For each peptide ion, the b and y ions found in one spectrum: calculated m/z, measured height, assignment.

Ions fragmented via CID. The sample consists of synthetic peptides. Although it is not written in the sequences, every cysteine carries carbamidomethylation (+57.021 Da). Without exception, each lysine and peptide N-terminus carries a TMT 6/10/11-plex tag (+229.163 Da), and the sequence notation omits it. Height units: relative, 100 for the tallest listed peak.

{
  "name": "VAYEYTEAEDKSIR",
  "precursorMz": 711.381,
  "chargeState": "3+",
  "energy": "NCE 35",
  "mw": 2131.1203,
  "productMz": [288.203, 329.239, 366.750, 375.235, 400.276, 424.264, 488.785, 524.303, 563.339, 588.825, 639.349, 692.382, 720.880, 732.493, 785.402, 847.520, 855.445, 866.933, 879.454, 902.452, 922.970, 956.493, 976.562, 979.512, 1047.600, 1085.535, 1156.572, 1176.642, 1277.690, 1285.615, 1400.642, 1440.753],
  "rel": [1.0, 12.0, 100.0, 4.0, 10.0, 19.0, 3.0, 42.0, 12.0, 3.0, 5.0, 32.0, 14.0, 11.0, 6.0, 5.0, 14.0, 11.0, 9.0, 63.0, 15.0, 9.0, 4.0, 38.0, 5.0, 17.0, 4.0, 2.0, 3.0, 8.0, 32.0, 2.0],
  "assignment": ["y2", "b1", "y4^2", "y3", "b2", "y5^2", "y6^2", "y7^2", "b3", "y8^2", "y9^2", "b4", "y10^2", "y4", "y11^2", "y5", "b5", "y12^2", "b11^2", "y13^2", "b12^2", "b6", "y6", "b13^2", "y7", "b7", "b8", "y8", "y9", "b9", "b10", "y10"]
}

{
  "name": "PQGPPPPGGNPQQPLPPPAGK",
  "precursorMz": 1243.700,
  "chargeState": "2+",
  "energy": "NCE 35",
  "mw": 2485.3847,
  "productMz": [376.276, 433.297, 455.282, 504.334, 512.303, 601.387, 609.356, 679.903, 698.440, 706.409, 795.493, 803.461, 842.473, 890.999, 900.514, 908.577, 939.525, 957.536, 988.052, 1005.629, 1014.557, 1016.562, 1080.592, 1128.600, 1133.688, 1225.653, 1353.711, 1358.799, 1481.770, 1529.864, 1578.823, 1683.938, 1691.907, 1780.991, 1788.959, 1878.043, 1975.096],
  "rel": [5.0, 4.0, 1.0, 1.0, 4.0, 12.0, 5.0, 1.0, 17.0, 3.0, 100.0, 2.0, 1.0, 2.0, 4.0, 4.0, 6.0, 3.0, 14.0, 26.0, 6.0, 7.0, 3.0, 45.0, 3.0, 46.0, 8.0, 17.0, 33.0, 3.0, 2.0, 2.0, 71.0, 3.0, 2.0, 5.0, 3.0],
  "assignment": ["y1", "y2", "b2", "y3", "b3", "y4", "b4", "y11^2", "y5", "b5", "y6", "b6", "y15^2", "y16^2", "b7", "y7", "y17^2", "b8", "y18^2", "y8", "b9", "y19^2", "y20^2", "b10", "y9", "b11", "b12", "y11", "b13", "y13", "b14", "y15", "b15", "y16", "b16", "y17", "y18"]
}

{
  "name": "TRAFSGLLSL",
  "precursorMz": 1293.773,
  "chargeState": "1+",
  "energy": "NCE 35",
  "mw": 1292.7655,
  "productMz": [445.302, 487.319, 558.356, 705.424, 792.457, 807.461, 849.478, 962.562, 963.562, 1075.646, 1162.678],
  "rel": [26.1, 18.8, 7.2, 8.7, 10.1, 4.3, 15.9, 23.2, 39.1, 40.6, 100.0],
  "assignment": ["y4", "b2", "b3", "b4", "b5", "y8", "b6", "b7", "y9", "b8", "b9"]
}

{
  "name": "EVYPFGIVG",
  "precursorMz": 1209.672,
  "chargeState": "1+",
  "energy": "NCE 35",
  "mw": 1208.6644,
  "productMz": [359.213, 458.281, 589.334, 621.345, 718.397, 752.398, 851.466, 865.466, 922.487, 1035.571, 1134.640],
  "rel": [9.0, 26.0, 8.0, 82.0, 6.0, 10.0, 1.0, 24.0, 54.0, 100.0, 81.0],
  "assignment": ["b1", "b2", "y6", "b3", "b4", "y7", "y8", "b5", "b6", "b7", "b8"]
}

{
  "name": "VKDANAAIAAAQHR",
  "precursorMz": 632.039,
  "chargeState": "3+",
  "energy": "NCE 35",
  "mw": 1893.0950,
  "productMz": [312.178, 327.178, 329.239, 343.752, 383.720, 401.265, 436.784, 440.236, 493.805, 511.274, 529.324, 547.297, 564.843, 582.311, 604.810, 621.385, 653.348, 656.903, 686.497, 692.422, 727.940, 766.432, 783.439, 791.969, 801.523, 837.469, 860.499, 872.561, 908.506, 1022.549, 1057.641, 1093.586, 1128.678],
  "rel": [2.0, 2.0, 2.0, 4.0, 2.0, 76.0, 8.0, 4.0, 33.0, 9.0, 47.0, 3.0, 100.0, 23.0, 11.0, 26.0, 32.0, 34.0, 1.0, 21.0, 12.0, 25.0, 12.0, 12.0, 4.0, 15.0, 20.0, 2.0, 6.0, 4.0, 1.0, 18.0, 3.0],
  "assignment": ["y2", "y6^2", "b1", "b2^2", "y7^2", "b3^2", "b4^2", "y3", "b5^2", "y4", "b6^2", "y11^2", "b7^2", "y5", "y12^2", "b8^2", "y6", "b9^2", "b2", "b10^2", "b11^2", "y7", "y13^2", "b12^2", "b3", "y8", "b13^2", "b4", "y9", "y10", "b6", "y11", "b7"]
}

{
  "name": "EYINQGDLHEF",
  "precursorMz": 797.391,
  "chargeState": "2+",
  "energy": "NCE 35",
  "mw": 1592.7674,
  "productMz": [359.213, 432.188, 480.215, 522.276, 545.272, 635.360, 650.330, 660.299, 714.852, 717.320, 749.403, 877.462, 934.483, 959.422, 1049.510, 1072.506, 1162.594, 1235.569, 1299.653],
  "rel": [3.0, 9.0, 1.0, 4.0, 12.0, 9.0, 70.0, 2.0, 100.0, 5.0, 11.0, 6.0, 3.0, 4.0, 46.0, 2.0, 42.0, 1.0, 2.0],
  "assignment": ["b1", "y3", "y8^2", "b2", "y4", "b3", "b9^2", "y5", "b10^2", "y6", "b4", "b5", "b6", "y8", "b7", "y9", "b8", "y10", "b9"]
}

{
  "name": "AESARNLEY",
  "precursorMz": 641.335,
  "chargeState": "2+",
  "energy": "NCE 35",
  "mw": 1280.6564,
  "productMz": [301.207, 372.714, 430.250, 486.277, 517.282, 550.799, 588.319, 694.352, 744.420, 765.389, 852.421, 971.547, 981.464, 1100.590],
  "rel": [6.0, 16.0, 35.0, 18.0, 5.0, 100.0, 11.0, 2.0, 2.0, 3.0, 18.0, 2.0, 9.0, 1.0],
  "assignment": ["b1", "b5^2", "b2", "b7^2", "b3", "b8^2", "b4", "y5", "b5", "y6", "y7", "b7", "y8", "b8"]
}

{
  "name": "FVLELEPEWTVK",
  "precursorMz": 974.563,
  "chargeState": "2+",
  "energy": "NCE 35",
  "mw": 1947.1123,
  "productMz": [376.276, 377.239, 475.344, 476.307, 576.392, 589.391, 680.372, 718.434, 762.471, 786.448, 831.518, 891.514, 960.560, 988.567, 1057.613, 1117.609, 1186.656, 1230.693, 1359.736, 1372.735, 1472.820, 1473.783, 1571.888, 1572.851],
  "rel": [28.6, 23.8, 15.2, 35.2, 16.2, 18.1, 1.0, 57.1, 34.3, 4.8, 36.2, 4.8, 100.0, 95.2, 3.8, 25.7, 19.0, 43.8, 21.9, 6.7, 32.4, 21.9, 13.3, 12.4],
  "assignment": ["y1", "b1", "y2", "b2", "y3", "b3", "y9^2", "b4", "y4", "y11^2", "b5", "y5", "b6", "y6", "b7", "y7", "b8", "y8", "y9", "b9", "y10", "b10", "y11", "b11"]
}

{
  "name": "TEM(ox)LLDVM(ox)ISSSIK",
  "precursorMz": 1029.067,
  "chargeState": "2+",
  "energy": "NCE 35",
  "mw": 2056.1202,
  "productMz": [376.276, 460.260, 489.360, 576.392, 663.424, 720.380, 750.456, 833.464, 863.540, 948.491, 1010.575, 1047.559, 1109.644, 1194.595, 1224.671, 1307.679, 1337.755, 1450.839],
  "rel": [41.7, 16.7, 16.7, 16.7, 25.0, 16.7, 50.0, 25.0, 25.0, 100.0, 41.7, 33.3, 66.7, 8.3, 33.3, 16.7, 16.7, 8.3],
  "assignment": ["y1", "b2", "y2", "y3", "y4", "b4", "y5", "b5", "y6", "b6", "y7", "b7", "y8", "b8", "y9", "b9", "y10", "y11"]
}

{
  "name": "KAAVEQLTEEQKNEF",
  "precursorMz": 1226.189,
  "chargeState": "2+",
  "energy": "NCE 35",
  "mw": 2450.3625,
  "productMz": [587.428, 599.882, 658.465, 683.856, 729.502, 766.430, 779.448, 828.571, 843.477, 894.488, 932.978, 957.613, 1022.106, 1023.531, 1079.128, 1085.672, 1143.649, 1152.573, 1198.756, 1253.621, 1299.804, 1366.705, 1428.846, 1494.764, 1557.889, 1623.806, 1685.947, 1722.875, 1793.912, 1864.949],
  "rel": [34.0, 1.0, 12.0, 1.0, 21.0, 11.0, 4.0, 21.0, 1.0, 14.0, 1.0, 31.0, 25.0, 22.0, 44.0, 17.0, 100.0, 15.0, 18.0, 13.0, 6.0, 7.0, 16.0, 9.0, 16.0, 8.0, 6.0, 6.0, 3.0, 11.0],
  "assignment": ["b1", "b7^2", "b2", "y9^2", "b3", "y4", "b10^2", "b4", "b11^2", "y5", "y14^2", "b5", "b12^2", "y6", "b13^2", "b6", "b14^2", "y7", "b7", "y8", "b8", "y9", "b9", "y10", "b10", "y11", "b11", "y12", "y13", "y14"]
}

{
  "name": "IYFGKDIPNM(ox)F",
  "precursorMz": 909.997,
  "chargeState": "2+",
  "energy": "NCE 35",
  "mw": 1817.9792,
  "productMz": [313.122, 343.254, 427.165, 506.318, 524.217, 534.336, 555.297, 583.807, 591.850, 637.301, 648.392, 653.386, 657.342, 696.918, 710.407, 738.873, 752.328, 753.940, 827.457, 1067.665, 1109.586, 1166.608, 1182.692, 1295.776, 1313.676, 1476.740, 1506.872],
  "rel": [3.0, 12.0, 4.0, 12.0, 36.0, 5.0, 1.0, 1.0, 92.0, 26.0, 40.0, 10.0, 6.0, 8.0, 4.0, 3.0, 3.0, 40.0, 100.0, 7.0, 1.0, 10.0, 78.0, 85.0, 6.0, 11.0, 1.0],
  "assignment": ["y2", "b1", "y3", "b2", "y4", "b5^2", "y7^2", "y8^2", "b6^2", "y5", "b7^2", "b3", "y9^2", "b8^2", "b4", "y10^2", "y6", "b9^2", "b10^2", "b5", "y7", "y8", "b6", "b7", "y9", "y10", "b9"]
}

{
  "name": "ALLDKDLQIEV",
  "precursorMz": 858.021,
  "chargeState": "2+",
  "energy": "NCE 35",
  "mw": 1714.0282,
  "productMz": [301.207, 414.291, 500.334, 527.375, 557.847, 614.389, 642.402, 678.419, 734.961, 799.482, 999.660, 1073.640, 1114.687, 1188.667, 1227.771, 1301.751, 1355.830, 1414.835],
  "rel": [4.0, 6.0, 3.0, 5.0, 65.0, 10.0, 31.0, 100.0, 69.0, 96.0, 1.0, 23.0, 8.0, 5.0, 4.0, 4.0, 3.0, 3.0],
  "assignment": ["b1", "b2", "b5^2", "b3", "b6^2", "b7^2", "b4", "b8^2", "b9^2", "b10^2", "b5", "y7", "b6", "y8", "b7", "y9", "b8", "y10"]
}